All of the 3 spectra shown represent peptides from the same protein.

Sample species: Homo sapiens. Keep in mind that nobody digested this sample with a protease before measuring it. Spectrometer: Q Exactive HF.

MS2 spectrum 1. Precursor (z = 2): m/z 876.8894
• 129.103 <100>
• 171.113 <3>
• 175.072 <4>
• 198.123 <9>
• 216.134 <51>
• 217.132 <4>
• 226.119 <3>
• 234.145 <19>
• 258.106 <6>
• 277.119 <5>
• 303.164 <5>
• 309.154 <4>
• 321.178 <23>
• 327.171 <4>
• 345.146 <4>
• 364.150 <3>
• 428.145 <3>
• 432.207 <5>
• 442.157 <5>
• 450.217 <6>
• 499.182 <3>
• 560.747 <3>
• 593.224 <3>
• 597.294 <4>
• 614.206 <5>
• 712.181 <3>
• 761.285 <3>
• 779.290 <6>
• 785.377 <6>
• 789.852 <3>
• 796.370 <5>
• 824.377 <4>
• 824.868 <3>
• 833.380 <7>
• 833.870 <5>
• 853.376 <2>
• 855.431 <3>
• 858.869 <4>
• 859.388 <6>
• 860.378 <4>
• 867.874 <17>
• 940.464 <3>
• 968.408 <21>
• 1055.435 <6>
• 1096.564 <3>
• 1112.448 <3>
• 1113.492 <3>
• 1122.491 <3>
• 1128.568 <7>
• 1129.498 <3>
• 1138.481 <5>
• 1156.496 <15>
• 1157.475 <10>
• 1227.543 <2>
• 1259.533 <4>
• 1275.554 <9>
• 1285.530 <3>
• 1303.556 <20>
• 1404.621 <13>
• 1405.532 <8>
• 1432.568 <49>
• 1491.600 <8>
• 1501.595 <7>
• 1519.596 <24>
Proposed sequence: SSTSYNRGDSTFESKS
Certainty: secure
Labelled peaks: 175.072: b2; 216.134: y2-H2O; 234.145: y2; 258.106: b3-H2O; 277.119: internal FE; 303.164: y3-H2O; 321.178: y3; 345.146: b4-H2O; 364.150: internal FES; 432.207: y4-H2O; 450.217: y4; 597.294: y5; 785.377: y7; 789.852: y14++; 796.370: b7; 824.377: b15++; 824.868: y15-NH3++; 833.380: y15++; 853.376: b8; 867.874: precursor-H2O++; 968.408: b9; 1055.435: b10; 1138.481: b11-H2O; 1156.496: b11; 1227.543: y11; 1275.554: a12; 1285.530: b12-H2O; 1303.556: b12; 1501.595: b14-H2O

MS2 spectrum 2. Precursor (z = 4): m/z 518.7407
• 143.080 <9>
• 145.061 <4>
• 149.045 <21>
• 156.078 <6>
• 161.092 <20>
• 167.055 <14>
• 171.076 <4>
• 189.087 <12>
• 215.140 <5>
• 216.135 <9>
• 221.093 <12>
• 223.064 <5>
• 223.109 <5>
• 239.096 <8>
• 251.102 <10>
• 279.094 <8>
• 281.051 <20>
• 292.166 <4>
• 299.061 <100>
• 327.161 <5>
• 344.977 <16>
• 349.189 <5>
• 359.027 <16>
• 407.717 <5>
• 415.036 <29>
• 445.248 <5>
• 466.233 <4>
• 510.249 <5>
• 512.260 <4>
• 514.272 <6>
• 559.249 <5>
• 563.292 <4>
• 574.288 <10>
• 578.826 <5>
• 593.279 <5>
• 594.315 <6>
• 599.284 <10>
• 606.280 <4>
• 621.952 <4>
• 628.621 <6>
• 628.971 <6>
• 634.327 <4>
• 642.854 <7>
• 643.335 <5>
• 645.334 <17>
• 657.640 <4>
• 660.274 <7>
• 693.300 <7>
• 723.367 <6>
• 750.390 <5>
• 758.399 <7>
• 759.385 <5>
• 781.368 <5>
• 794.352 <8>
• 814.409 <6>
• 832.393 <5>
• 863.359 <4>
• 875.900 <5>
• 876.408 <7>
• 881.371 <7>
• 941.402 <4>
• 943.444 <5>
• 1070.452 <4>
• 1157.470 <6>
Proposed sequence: TSYNRGDSTFESKSYKMA
Certainty: secure
Labelled peaks: 161.092: a2; 171.076: b2-H2O; 189.087: b2; 221.093: y2; 349.189: y3; 407.717: y7++; 512.260: y4; 599.284: y5; 628.621: y16+++; 657.640: y17+++; 794.352: b7; 814.409: y7; 863.359: b8-H2O; 881.371: b8; 943.444: y8

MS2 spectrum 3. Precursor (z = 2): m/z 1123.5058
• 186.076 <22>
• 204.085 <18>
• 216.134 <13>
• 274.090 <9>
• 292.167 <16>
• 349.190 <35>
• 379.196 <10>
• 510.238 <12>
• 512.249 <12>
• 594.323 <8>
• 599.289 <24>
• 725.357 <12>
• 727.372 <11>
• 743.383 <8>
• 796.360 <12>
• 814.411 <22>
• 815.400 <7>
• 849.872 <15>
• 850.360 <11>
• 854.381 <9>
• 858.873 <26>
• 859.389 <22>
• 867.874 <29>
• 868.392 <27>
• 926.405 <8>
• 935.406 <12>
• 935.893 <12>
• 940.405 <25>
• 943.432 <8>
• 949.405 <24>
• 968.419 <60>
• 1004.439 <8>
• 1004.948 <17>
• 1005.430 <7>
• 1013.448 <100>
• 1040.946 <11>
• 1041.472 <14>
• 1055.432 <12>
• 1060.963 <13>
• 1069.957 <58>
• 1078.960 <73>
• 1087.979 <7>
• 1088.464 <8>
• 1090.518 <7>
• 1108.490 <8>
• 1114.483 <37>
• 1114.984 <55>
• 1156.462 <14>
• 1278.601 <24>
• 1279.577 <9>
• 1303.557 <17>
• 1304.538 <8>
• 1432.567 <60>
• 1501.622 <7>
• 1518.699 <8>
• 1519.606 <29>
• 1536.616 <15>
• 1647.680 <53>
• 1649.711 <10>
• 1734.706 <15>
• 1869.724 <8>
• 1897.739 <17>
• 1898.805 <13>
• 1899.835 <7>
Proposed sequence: SSTSYNRGDSTFESKSYKMA
Certainty: secure
Labelled peaks: 216.134: internal SK; 349.190: y3; 379.196: internal KSY; 510.238: internal SYKM; 512.249: y4; 599.289: y5; 727.372: y6; 796.360: b7; 814.411: y7; 858.873: b16-H2O++; 867.874: b16++; 926.405: y8-NH3; 940.405: b17-H2O++; 943.432: y8; 949.405: b17++; 968.419: b9; 1004.439: b18-H2O++; 1004.948: b18-NH3++; 1013.448: b18++; 1055.432: b10; 1069.957: b19-H2O++; 1078.960: b19++; 1090.518: y9; 1114.483: precursor-H2O++; 1114.984: precursor-NH3++; 1156.462: b11; 1278.601: y11; 1303.557: b12; 1432.567: b13; 1501.622: b14-H2O; 1519.606: b14

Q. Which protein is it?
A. Fibrinogen alpha chain (FGA, P02671).

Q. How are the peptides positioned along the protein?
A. SSTSYNRGDSTFESKS (585-600), SSTSYNRGDSTFESKSYKMA (585-604), TSYNRGDSTFESKSYKMA (587-604).

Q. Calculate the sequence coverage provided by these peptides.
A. 2% coverage, from 20 of 866 residues.